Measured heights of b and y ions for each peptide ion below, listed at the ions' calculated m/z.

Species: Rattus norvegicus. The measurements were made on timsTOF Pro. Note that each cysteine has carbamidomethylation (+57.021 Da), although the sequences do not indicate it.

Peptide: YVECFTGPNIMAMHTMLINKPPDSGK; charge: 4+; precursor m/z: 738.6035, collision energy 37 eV
#1 [263.139,100] b2
#2 [392.182,35] b3
#3 [503.246,48] y5
#4 [552.212,40] b4
#5 [600.299,75] y6
#6 [600.326,56] y11(2+)
#7 [800.328,39] b6
#8 [820.418,7] y15(2+)
#9 [842.437,16] y8
#10 [885.939,71] y16(2+)
#11 [1048.028,41] y19(2+)
#12 [1068.446,21] b9
#13 [1076.539,38] y20(2+)
#14 [1127.063,35] y21(2+)

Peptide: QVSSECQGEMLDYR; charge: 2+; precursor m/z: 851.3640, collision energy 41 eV
#1 [228.134,67] b2
#2 [315.166,51] b3
#3 [338.182,90] y2
#4 [402.198,50] b4
#5 [453.209,100] y3
#6 [531.241,45] b5
#7 [566.293,31] y4
#8 [691.272,16] b6
#9 [697.334,81] y5
#10 [819.330,59] b7
#11 [826.376,21] y6
#12 [883.398,67] y7
#13 [1005.394,41] b9
#14 [1011.456,49] y8
#15 [1136.435,76] b10
#16 [1171.487,49] y9
#17 [1249.519,24] b11
#18 [1300.530,50] y10
#19 [1387.562,39] y11
#20 [1474.594,27] y12

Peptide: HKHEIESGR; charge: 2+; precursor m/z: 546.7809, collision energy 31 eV
#1 [266.161,24] b2
#2 [403.220,25] b3
#3 [448.215,9] y4
#4 [532.263,16] b4
#5 [561.299,21] y5
#6 [690.342,21] y6
#7 [774.389,21] b6
#8 [827.401,100] y7
#9 [955.496,20] y8

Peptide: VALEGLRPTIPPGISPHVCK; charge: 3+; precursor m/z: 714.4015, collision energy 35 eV
#1 [284.197,21] b3
#2 [413.239,27] b4
#3 [469.277,26] b9(2+)
#4 [543.271,24] y4
#5 [546.287,100] y10(2+)
#6 [640.324,20] y5
#7 [653.353,19] y12(2+)
#8 [701.879,17] y13(2+)
#9 [727.356,27] y6
#10 [739.446,25] b7
#11 [836.499,47] b8
#12 [864.983,38] y16(2+)
#13 [897.461,16] y8
#14 [918.031,36] b18(2+)
#15 [929.504,16] y17(2+)
#16 [937.547,28] b9
#17 [986.046,28] y18(2+)
#18 [994.514,59] y9
#19 [1021.564,14] y19(2+)
#20 [1050.631,15] b10
#21 [1091.567,18] y10

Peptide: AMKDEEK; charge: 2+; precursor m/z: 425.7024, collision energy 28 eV
#1 [203.085,1] b2
#2 [276.155,12] y2
#3 [405.198,18] y3
#4 [446.207,12] b4
#5 [520.225,49] y4
#6 [575.249,14] b5
#7 [648.320,100] y5
#8 [704.292,9] b6
#9 [779.360,21] y6

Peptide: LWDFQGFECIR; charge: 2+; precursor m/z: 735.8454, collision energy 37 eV
#1 [300.171,24] b2
#2 [415.198,37] b3
#3 [448.234,30] y3
#4 [562.266,15] b4
#5 [577.276,10] y4
#6 [690.325,24] b5
#7 [724.345,23] y5
#8 [747.346,8] b6
#9 [781.366,100] y6
#10 [894.414,8] b7
#11 [909.425,53] y7
#12 [1056.493,30] y8
#13 [1171.520,39] y9
#14 [1183.488,9] b9
#15 [1296.572,6] b10
#16 [1357.599,8] y10

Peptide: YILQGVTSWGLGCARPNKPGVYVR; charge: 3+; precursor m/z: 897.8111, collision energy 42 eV
#1 [277.155,32] b2
#2 [390.239,30] b3
#3 [518.297,36] b4
#4 [575.319,16] b5
#5 [593.341,5] y5
#6 [593.346,11] y10(2+)
#7 [628.865,18] y11(2+)
#8 [674.387,21] b6
#9 [690.393,16] y6
#10 [708.880,16] y12(2+)
#11 [737.391,30] y13(2+)
#12 [775.435,15] b7
#13 [793.933,2] y14(2+)
#14 [822.444,36] y15(2+)
#15 [831.925,21] b15(2+)
#16 [862.467,11] b8
#17 [915.483,36] y16(2+)
#18 [958.999,25] y17(2+)
#19 [1001.520,10] b18(2+)
#20 [1009.523,8] y18(2+)
#21 [1029.584,2] y9
#22 [1059.057,29] y19(2+)
#23 [1087.568,100] y20(2+)
#24 [1105.568,13] b10
#25 [1151.597,25] y21(2+)
#26 [1208.139,34] y22(2+)
#27 [1209.623,11] b22(2+)
#28 [1264.681,2] y23(2+)

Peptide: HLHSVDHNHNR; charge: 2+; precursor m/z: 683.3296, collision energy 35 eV
#1 [251.150,74] b2
#2 [388.209,65] b3
#3 [540.264,50] y4
#4 [574.310,41] b5
#5 [677.323,100] y5
#6 [689.337,49] b6
#7 [792.350,41] y6
#8 [891.418,53] y7
#9 [978.450,77] y8
#10 [1115.509,58] y9

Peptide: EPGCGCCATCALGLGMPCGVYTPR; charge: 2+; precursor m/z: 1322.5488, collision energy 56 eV
#1 [373.219,100] y3
#2 [692.373,54] y6
#3 [949.456,73] y8
#4 [993.322,38] b9
#5 [1080.496,22] y9
#6 [1651.775,36] y15

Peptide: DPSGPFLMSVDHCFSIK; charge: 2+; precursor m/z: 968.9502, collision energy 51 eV
#1 [300.119,100] b3
#2 [347.229,32] y3
#3 [494.297,18] y4
#4 [601.262,40] b6
#5 [654.328,88] y5
#6 [714.346,71] b7
#7 [791.387,57] y6
#8 [845.386,48] b8
#9 [906.414,30] y7
#10 [1005.482,42] y8
#11 [1092.514,51] y9
#12 [1146.514,32] b11
#13 [1223.555,41] y10
#14 [1336.639,56] y11

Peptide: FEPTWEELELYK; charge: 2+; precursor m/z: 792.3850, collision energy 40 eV
#1 [310.176,100] y2
#2 [374.171,77] b3
#3 [552.303,76] y4
#4 [794.429,42] y6
#5 [923.472,41] y7
#6 [1109.551,67] y8
#7 [1161.510,49] b9
#8 [1210.599,13] y9
#9 [1307.652,59] y10

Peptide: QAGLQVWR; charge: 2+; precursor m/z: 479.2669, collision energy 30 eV
#1 [361.198,59] y2
#2 [370.208,63] b4
#3 [460.267,48] y3
#4 [588.325,100] y4
#5 [701.409,59] y5
#6 [758.431,66] y6
#7 [829.468,30] y7

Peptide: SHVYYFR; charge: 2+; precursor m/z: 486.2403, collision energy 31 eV
#1 [225.098,25] b2
#2 [322.187,33] y2
#3 [324.167,28] b3
#4 [485.251,36] y3
#5 [487.230,31] b4
#6 [648.314,75] y4
#7 [650.293,23] b5
#8 [747.382,100] y5
#9 [884.441,26] y6

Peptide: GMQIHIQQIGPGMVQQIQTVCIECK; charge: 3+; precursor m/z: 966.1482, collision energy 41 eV
#1 [307.143,17] y2
#2 [317.128,33] b3
#3 [430.212,33] b4
#4 [436.186,100] y3
#5 [468.740,35] b8(2+)
#6 [553.792,49] b10(2+)
#7 [567.271,11] b5
#8 [602.319,41] b11(2+)
#9 [630.830,56] b12(2+)
#10 [680.355,33] b6
#11 [696.350,28] b13(2+)
#12 [703.842,25] y11(2+)
#13 [709.301,45] y5
#14 [745.884,62] b14(2+)
#15 [753.376,4] y12(2+)
#16 [808.369,38] y6
#17 [808.413,35] b7
#18 [809.913,28] b15(2+)
#19 [873.943,31] b16(2+)
#20 [895.934,41] y15(2+)
#21 [909.417,30] y7
#22 [924.444,39] y16(2+)
#23 [930.485,22] b17(2+)
#24 [936.472,20] b8
#25 [980.986,49] y17(2+)
#26 [994.514,46] b18(2+)
#27 [1037.475,38] y8
#28 [1045.038,42] b19(2+)
#29 [1049.556,5] b9
#30 [1094.572,32] b20(2+)
#31 [1106.578,12] b10
#32 [1150.559,42] y9
#33 [1165.587,24] y20(2+)
#34 [1231.129,42] b22(2+)
#35 [1234.116,43] y21(2+)
#36 [1278.618,17] y10
#37 [1406.677,36] y11
#38 [1490.761,11] b14
#39 [1505.745,7] y12